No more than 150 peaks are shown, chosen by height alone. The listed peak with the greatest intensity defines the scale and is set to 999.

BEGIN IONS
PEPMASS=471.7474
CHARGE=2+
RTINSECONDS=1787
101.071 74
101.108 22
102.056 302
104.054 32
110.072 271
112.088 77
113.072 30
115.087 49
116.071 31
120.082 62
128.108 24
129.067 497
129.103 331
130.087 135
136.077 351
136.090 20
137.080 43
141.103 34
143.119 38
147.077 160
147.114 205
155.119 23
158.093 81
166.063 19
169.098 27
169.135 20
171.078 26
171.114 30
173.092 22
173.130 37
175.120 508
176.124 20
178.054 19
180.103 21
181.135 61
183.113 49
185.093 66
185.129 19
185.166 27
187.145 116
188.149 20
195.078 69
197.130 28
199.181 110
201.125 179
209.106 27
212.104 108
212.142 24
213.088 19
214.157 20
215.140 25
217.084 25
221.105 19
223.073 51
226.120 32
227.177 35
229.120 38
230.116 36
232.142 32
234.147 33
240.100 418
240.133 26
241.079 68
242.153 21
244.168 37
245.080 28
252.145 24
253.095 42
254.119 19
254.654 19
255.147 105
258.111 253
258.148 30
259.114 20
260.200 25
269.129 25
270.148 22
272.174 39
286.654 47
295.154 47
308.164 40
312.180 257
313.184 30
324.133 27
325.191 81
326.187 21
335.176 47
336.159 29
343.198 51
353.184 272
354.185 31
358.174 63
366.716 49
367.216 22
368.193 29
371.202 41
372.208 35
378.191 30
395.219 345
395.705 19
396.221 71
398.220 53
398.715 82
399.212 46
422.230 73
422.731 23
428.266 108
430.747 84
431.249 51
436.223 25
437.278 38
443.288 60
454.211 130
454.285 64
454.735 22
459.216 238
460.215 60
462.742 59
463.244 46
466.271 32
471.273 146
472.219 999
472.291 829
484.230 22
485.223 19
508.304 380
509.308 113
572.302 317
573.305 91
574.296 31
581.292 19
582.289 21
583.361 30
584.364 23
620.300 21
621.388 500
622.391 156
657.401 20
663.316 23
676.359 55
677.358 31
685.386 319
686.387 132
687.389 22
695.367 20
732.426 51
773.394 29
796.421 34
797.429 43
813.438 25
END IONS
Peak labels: 175.120 = y1 +R; 312.180 = y2 +H; 459.216 = y3 +M[Oxidation]; 572.302 = y4 +L; 286.654 = y4(2+); 685.386 = y5 +L; 343.198 = y5(2+); 813.438 = y6 +Q; 258.111 = b2 +EQ; 158.093 = y1-NH3; 295.154 = y2-NH3; 395.219 = y3-CH4SO; 508.304 = y4-CH4SO; 254.654 = y4-CH4SO(2+); 621.388 = y5-CH4SO; 796.421 = y6-NH3; 398.715 = y6-NH3(2+); 240.100 = b2-H2O; 353.184 = b3-H2O; 466.271 = b4-H2O; 102.056 = a1; 230.116 = a2; 462.742 = p-H2O(2+); 101.071 = imm(Q); 104.054 = imm(M); 110.072 = imm(H); 112.088 = imm(R-NH3); 176.124 = y1 M+1; 259.114 = b2 M+1; 313.184 = y2 M+1; 354.185 = b3-H2O M+1; 396.221 = y3-CH4SO M+1; 463.244 = p-H2O(2+) M+1; 509.308 = y4-CH4SO M+1; 573.305 = y4 M+1; 622.391 = y5-CH4SO M+1; 686.387 = y5 M+1; 687.389 = y5 M+2
Peptide matches: {"EQLLM[Oxidation]HR": "99%"}
Formula: C39H67N13O12S; Mass error: +5.3 ppm; Matched intensity: 43%; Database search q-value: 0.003; Source protein: Peptidase M20 dimerisation domain-containing protein (A0A8R2APB7); Observed mass: 941.480 Da; Order not fixed by the main ion series: none

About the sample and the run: Source species: Bombyx mori. Conditions of this sample: material: whole animal; time: egg, freshly laid (white); stage: egg. Digestion of the proteins employed trypsin. Which instrument and fragmentation? Orbitrap Exploris 480 and HCD.